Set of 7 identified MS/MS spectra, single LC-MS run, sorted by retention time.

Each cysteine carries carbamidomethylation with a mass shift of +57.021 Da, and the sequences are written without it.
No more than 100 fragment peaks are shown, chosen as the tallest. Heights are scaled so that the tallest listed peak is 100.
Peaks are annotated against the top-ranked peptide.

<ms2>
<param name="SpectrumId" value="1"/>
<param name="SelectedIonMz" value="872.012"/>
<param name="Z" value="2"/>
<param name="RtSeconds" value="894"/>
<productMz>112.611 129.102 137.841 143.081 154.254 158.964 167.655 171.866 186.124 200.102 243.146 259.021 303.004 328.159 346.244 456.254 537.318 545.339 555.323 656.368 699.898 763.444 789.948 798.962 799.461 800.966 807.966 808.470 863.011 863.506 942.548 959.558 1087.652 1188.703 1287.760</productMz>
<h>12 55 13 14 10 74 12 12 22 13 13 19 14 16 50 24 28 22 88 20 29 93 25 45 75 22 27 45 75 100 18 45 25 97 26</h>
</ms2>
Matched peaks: 346.244 y3 | 545.339 y5 | 959.558 y9 | 1087.652 y10 | 1188.703 y11 | 1287.760 y12 | 800.966 y16++ | 143.081 b2 | 200.102 b3 | 328.159 b5 | 456.254 b6 | 555.323 b7 | 656.368 b8 | 763.444 b16++ | 798.962 b17++ | 129.102 y1-H2O | 537.318 b7-H2O | 789.948 b17-H2O++ | 863.011 prec-H2O++ | 863.506 prec-NH3++ | 186.124 int(GK) | 799.461 b17++ 13C
Ranked matches:
1. AAGAGKVTKSAQKAQKAK, 0.99
Bonds covered: 11 of 17

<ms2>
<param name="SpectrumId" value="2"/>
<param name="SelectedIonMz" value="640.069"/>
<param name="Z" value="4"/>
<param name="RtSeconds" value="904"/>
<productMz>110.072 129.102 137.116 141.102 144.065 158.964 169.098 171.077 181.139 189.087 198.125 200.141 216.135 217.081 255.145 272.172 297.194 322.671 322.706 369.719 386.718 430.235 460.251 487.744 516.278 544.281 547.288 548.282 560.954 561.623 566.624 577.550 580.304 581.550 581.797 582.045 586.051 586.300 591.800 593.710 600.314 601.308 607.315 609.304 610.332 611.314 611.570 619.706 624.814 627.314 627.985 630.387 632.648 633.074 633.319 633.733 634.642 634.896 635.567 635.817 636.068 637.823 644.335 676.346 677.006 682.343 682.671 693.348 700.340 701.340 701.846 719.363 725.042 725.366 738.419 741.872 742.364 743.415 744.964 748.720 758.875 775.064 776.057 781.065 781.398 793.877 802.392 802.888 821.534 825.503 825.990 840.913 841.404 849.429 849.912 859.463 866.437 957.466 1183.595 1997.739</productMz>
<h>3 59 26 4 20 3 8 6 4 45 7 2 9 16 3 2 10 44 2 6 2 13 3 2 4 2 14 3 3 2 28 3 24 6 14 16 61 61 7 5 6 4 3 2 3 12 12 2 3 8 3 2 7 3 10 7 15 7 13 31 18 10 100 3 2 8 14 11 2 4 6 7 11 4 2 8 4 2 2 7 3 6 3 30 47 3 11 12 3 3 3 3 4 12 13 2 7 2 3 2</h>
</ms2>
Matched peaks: 272.172 y2 | 460.251 y4 | 547.288 y5 | 644.335 y6 | 322.671 y6++ | 386.718 y7++ | 859.463 y8 | 430.235 y8++ | 487.744 y9++ | 580.304 y11++ | 637.823 y12++ | 701.846 y13++ | 758.875 y14++ | 802.392 y15++ | 866.437 y16++ | 682.343 y19+++ | 725.042 y20+++ | 748.720 y21+++ | 781.065 y22+++ | 586.051 y22++++ | 611.314 y23++++ | 217.081 b2 | 627.314 b6 | 849.912 b16++ | 957.466 b18++ | 255.145 y2-NH3 | 693.348 y13-NH3++ | 793.877 y15-NH3++ | 609.304 b6-H2O | 633.319 b12-H2O++ | 840.913 b16-H2O++ | 841.404 b16-NH3++ | 189.087 a2 | 635.567 prec-H2O++++ | 635.817 prec-NH3++++ | 141.102 int(PA-CO) | 169.098 int(PA) | 198.125 int(KS-H2O) | 200.141 int(AK) | 216.135 int(KS) | 297.194 int(PAK) | 610.332 int(PAKNAQ) | 586.300 y22++++ 13C | 611.570 y23++++ 13C | 636.068 prec-NH3++++ 13C | 781.398 y22+++ 13C | 802.888 y15++ 13C
Ranked matches:
1. DTPAKNAQKSNQN[Deamidated]GKDSKPSSTPR, 0.98
Bonds covered: 19 of 23

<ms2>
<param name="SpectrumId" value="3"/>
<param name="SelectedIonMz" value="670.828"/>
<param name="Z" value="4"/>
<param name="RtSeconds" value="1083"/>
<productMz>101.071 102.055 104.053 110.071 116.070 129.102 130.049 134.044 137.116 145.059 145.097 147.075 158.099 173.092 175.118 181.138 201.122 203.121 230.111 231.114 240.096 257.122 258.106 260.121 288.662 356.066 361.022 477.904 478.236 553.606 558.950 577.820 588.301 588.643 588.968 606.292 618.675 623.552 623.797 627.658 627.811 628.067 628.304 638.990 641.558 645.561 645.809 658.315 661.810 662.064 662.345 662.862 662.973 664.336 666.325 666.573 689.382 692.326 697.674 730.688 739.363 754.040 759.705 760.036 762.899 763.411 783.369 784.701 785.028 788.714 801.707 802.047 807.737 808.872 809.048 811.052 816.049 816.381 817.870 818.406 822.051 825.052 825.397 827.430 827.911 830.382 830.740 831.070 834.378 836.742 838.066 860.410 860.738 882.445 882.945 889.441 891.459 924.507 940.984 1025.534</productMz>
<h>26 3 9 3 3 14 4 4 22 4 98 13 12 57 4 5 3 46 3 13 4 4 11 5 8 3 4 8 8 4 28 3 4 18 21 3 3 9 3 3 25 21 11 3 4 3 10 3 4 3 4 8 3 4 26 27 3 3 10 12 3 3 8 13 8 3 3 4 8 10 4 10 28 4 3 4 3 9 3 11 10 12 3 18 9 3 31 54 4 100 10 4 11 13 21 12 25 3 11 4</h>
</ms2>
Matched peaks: 175.118 y1 | 288.662 y5++ | 558.950 y15+++ | 697.674 y19+++ | 730.688 y20+++ | 759.705 y21+++ | 788.714 y22+++ | 807.737 y23+++ | 836.742 y24+++ | 860.410 y25+++ | 645.561 y25++++ | 173.092 b2 | 260.121 b3 | 891.459 b10 | 628.304 y11-H2O++ | 145.097 a2 | 666.325 prec-H2O++++ | 666.573 prec-NH3++++ | 102.055 imm(E) | 110.071 imm(H) | 760.036 y21+++ 13C | 860.738 y25+++ 13C
Ranked matches:
1. TASGSSVTSLDGTRSRSHTSEGTRSR, 0.90
Bonds covered: 11 of 25

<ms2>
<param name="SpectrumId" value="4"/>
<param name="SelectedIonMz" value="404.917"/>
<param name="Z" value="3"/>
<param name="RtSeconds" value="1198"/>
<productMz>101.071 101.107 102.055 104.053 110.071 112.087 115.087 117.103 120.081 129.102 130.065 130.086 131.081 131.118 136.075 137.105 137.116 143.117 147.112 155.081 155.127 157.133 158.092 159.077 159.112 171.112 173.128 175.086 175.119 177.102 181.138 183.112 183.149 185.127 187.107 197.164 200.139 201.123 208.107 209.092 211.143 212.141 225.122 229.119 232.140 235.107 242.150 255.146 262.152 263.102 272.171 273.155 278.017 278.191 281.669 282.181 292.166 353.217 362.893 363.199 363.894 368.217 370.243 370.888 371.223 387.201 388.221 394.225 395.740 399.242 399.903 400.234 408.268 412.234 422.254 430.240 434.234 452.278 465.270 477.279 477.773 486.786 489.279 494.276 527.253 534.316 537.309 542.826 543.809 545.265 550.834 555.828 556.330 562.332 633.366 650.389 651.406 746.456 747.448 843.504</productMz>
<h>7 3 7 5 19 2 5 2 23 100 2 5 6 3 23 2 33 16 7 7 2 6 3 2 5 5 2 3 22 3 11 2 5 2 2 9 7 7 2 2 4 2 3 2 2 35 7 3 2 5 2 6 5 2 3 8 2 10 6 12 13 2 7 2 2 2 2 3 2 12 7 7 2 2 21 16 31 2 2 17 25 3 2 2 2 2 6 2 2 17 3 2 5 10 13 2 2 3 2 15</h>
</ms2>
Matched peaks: 175.119 y1 | 262.152 y2 | 363.199 y3 | 434.234 y4 | 562.332 y5 | 281.669 y5++ | 633.366 y6 | 746.456 y7 | 843.504 y8 | 422.254 y8++ | 542.826 y10++ | 370.243 b3 | 158.092 y1-NH3 | 273.155 y5-NH3++ | 477.279 y9-H2O++ | 477.773 y9-NH3++ | 534.316 y10-NH3++ | 353.217 b3-NH3 | 282.181 b5-NH3++ | 101.107 a1 | 399.242 prec-NH3+++ | 388.221 int(KATS) | 101.071 imm(Q) | 112.087 imm(R-NH3)
Ranked matches:
1. KIQPLAKATSR, 0.99
Bonds covered: 9 of 10

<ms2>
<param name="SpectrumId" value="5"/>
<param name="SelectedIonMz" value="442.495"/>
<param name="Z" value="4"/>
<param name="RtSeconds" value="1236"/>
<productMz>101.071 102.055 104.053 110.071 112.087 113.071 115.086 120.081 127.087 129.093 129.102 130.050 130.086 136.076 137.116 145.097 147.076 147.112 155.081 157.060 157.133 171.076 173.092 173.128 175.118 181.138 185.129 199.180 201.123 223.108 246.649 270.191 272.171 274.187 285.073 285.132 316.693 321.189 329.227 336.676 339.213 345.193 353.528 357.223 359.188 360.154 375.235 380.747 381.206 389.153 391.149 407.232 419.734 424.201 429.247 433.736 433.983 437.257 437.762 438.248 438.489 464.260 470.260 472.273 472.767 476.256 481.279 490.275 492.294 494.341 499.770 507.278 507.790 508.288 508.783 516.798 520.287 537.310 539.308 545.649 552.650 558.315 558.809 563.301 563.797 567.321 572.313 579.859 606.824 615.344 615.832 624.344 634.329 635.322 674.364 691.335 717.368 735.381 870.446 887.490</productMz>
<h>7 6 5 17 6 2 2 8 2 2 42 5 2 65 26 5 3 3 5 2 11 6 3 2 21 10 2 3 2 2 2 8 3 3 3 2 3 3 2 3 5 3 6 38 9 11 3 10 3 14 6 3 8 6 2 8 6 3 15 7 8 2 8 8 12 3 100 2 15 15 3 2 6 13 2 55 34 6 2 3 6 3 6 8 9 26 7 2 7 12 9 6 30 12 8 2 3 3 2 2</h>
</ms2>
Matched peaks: 175.118 y1 | 375.235 y3 | 316.693 y5++ | 437.762 y7++ | 481.279 y8++ | 321.189 y8+++ | 516.798 y9++ | 567.321 y10++ | 624.344 y11++ | 270.191 b2 | 357.223 b3 | 520.287 b4 | 634.329 b5 | 735.381 b6 | 429.247 y7-NH3++ | 472.273 y8-H2O++ | 472.767 y8-NH3++ | 507.790 y9-H2O++ | 508.288 y9-NH3++ | 558.315 y10-H2O++ | 558.809 y10-NH3++ | 615.832 y11-NH3++ | 127.087 b2-NH3++ | 339.213 b3-H2O | 717.368 b6-H2O | 359.188 b6-H2O++ | 329.227 a3 | 492.294 a4 | 145.097 int(TA-CO) | 155.081 int(TA-H2O) | 173.092 int(TA) | 173.128 int(LS-CO) | 201.123 int(LS) | 112.087 imm(R-NH3) | 136.076 imm(Y)
Ranked matches:
1. RLSYNTASNKTRLSR, 0.99
Bonds covered: 10 of 14

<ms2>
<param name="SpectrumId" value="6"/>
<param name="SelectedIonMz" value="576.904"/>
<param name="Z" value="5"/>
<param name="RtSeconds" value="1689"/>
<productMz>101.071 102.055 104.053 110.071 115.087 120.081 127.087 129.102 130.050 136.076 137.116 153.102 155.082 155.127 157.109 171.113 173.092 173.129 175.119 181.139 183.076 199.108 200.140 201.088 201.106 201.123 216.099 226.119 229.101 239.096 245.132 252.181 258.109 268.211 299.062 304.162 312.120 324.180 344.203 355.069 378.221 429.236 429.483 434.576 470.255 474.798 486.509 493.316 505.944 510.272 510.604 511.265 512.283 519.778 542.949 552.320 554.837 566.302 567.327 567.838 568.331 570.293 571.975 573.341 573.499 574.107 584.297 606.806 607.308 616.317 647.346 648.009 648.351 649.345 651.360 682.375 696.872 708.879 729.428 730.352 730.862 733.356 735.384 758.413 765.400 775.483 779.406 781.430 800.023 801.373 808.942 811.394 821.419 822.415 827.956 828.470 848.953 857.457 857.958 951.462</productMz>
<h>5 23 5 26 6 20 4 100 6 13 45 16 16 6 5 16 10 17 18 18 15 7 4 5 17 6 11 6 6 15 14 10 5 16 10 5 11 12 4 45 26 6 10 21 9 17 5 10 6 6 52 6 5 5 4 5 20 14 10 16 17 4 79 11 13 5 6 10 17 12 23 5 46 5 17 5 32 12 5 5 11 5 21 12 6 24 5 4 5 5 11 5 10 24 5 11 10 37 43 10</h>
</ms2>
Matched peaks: 175.119 y1 | 474.798 y8++ | 651.360 y11++ | 434.576 y11+++ | 708.879 y12++ | 758.413 y13++ | 505.944 y13+++ | 808.942 y14++ | 857.457 y15++ | 571.975 y15+++ | 648.009 y17+++ | 200.140 b2 | 470.255 b9++ | 584.297 b11++ | 157.109 y1-H2O | 848.953 y15-NH3++ | 120.081 b3-H2O++ | 573.499 prec-NH3^5 | 226.119 int(AGP) | 101.071 imm(Q) | 102.055 imm(E) | 104.053 imm(M) | 110.071 imm(H) | 857.958 y15++ 13C
Ranked matches:
1. KAGPAKEQEPMPTVDSHEPRLGPRPR, 0.90
Bonds covered: 9 of 25

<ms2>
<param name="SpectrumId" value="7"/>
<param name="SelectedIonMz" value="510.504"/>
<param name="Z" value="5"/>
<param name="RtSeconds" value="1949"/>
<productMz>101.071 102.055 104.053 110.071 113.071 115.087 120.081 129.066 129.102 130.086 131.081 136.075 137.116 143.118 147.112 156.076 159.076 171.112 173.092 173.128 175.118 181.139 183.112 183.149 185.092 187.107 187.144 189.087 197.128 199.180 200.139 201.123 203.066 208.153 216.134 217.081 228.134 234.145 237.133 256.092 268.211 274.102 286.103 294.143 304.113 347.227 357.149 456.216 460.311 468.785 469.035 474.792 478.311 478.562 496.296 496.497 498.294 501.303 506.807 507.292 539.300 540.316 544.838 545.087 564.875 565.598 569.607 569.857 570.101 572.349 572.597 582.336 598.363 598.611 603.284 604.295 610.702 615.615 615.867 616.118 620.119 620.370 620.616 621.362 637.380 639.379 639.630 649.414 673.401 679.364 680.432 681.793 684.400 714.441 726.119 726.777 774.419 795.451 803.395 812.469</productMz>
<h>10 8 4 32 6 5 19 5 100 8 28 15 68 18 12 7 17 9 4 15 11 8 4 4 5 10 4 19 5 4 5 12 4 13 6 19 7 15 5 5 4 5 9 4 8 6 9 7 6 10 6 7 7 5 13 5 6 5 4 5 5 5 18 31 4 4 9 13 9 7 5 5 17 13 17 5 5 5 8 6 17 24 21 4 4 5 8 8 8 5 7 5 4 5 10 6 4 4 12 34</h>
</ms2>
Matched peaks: 147.112 y1 | 234.145 y2 | 347.227 y3 | 460.311 y4 | 564.875 y10++ | 714.441 y13++ | 680.432 y18+++ | 726.119 y19+++ | 496.296 y22^5 | 159.076 b2 | 274.102 b3 | 129.102 y1-H2O | 130.086 y1-NH3 | 216.134 y2-H2O | 256.092 b3-H2O | 131.081 a2 | 102.055 imm(E) | 110.071 imm(H) | 496.497 y22^5 13C
Ranked matches:
1. ASDVHEVRKVLGEKGKNIKIISK, 0.90
Bonds covered: 11 of 22

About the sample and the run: The origin of the sample is Homo sapiens. The sample: material: cell lysate; method: SILAC, Q Exactive; silac pair: MCF-10A vs MCF-7. Enzymatic digestion was performed using trypsin. How were the ions fragmented? By HCD.